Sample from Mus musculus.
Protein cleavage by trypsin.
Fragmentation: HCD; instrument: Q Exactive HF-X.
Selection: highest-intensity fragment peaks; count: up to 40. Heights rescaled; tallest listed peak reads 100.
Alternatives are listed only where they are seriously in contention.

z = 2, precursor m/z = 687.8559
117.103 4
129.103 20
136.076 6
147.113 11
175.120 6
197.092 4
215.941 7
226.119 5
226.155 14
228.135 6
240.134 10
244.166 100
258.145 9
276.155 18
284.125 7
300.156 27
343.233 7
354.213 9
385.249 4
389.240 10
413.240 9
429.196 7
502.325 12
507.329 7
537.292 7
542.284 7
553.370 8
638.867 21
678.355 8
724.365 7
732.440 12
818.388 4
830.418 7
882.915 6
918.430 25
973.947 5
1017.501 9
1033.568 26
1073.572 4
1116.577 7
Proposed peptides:
  QMVQLQEELEK - highly likely, 90%
Modifications: none | Molecular formula: C58H99N15O21S | Calculated mass: 1373.6861 Da | Error: +8.1 ppm | Matched intensity: 14% | Bonds covered: 3 of 10 | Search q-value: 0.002 | Protein match: Pericentrin (Pcnt, P48725) | Protein positions: 1354-1364 | Organism: Mus musculus | Precursor neutral mass: 1373.697 Da
Peaks accounted for: 129.103: y1-18, 276.155: y2, 147.113: y1, 389.240: y3, 258.145: y2-18